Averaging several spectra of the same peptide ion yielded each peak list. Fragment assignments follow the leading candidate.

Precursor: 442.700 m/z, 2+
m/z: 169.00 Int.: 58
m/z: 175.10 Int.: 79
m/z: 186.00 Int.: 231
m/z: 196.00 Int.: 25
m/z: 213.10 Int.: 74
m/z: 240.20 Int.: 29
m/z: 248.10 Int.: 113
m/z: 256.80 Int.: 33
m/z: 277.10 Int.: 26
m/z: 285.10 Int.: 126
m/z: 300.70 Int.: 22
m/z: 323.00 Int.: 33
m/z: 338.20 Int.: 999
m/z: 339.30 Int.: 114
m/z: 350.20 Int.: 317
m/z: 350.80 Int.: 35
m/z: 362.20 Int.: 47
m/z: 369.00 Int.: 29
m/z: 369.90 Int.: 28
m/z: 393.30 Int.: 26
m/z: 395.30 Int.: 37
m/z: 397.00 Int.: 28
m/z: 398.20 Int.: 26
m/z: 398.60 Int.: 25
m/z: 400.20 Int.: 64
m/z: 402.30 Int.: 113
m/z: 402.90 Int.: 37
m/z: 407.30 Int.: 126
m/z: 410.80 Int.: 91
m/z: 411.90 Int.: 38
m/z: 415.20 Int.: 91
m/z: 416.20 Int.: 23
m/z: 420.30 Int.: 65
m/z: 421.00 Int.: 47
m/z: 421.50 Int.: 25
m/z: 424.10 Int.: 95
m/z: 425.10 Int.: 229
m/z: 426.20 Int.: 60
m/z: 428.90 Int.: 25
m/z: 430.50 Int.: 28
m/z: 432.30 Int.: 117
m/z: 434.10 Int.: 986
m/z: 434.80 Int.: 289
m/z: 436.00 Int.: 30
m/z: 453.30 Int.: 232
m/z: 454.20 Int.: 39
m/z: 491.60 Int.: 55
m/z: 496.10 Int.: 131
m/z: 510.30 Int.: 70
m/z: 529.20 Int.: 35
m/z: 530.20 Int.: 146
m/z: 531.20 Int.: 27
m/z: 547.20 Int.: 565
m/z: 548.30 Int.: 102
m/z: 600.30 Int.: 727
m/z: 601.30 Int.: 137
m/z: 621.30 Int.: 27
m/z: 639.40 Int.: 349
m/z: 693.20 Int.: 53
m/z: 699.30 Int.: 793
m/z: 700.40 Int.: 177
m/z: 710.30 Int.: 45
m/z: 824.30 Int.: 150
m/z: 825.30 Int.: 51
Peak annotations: 175.10 is y_1 +R, 338.20 is y_2 +Y, 453.30 is y_3 +D, 600.30 is y_4 +M[Oxidation], 699.30 is y_5 +V, 350.20 is y_5++, 407.30 is y_6++ +N, 186.00 is b_2 +AN, 285.10 is b_3 +V, 432.30 is b_4 +M[Oxidation], 547.20 is b_5 +D, 710.30 is b_6 +Y, 169.00 is b_2-NH3, 415.20 is b_4-NH3, 529.20 is b_5-H2O, 530.20 is b_5-NH3, 693.20 is b_6-NH3, 434.10 is p-H2O++, 416.20 is b_4-NH3 isotope, 454.20 is y_3 isotope, 531.20 is b_5-NH3 isotope, 548.30 is b_5 isotope, 601.30 is y_4 isotope, 700.40 is y_5 isotope
ID: ANVM[Oxidation]DYR
Match confidence: very strong
Other possibilities: n/a
Mods: oxidation on M4 | Formula: C36H57N11O13S | Intensity explained: 69% | Source protein: Ovotransferrin (P02789) | Species: Gallus gallus | Residues the ladder does not order: none

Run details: Species: Gallus gallus. Fragmentation was carried out by CID. Fragments were measured at unit resolution, so match them within 0.5 m/z.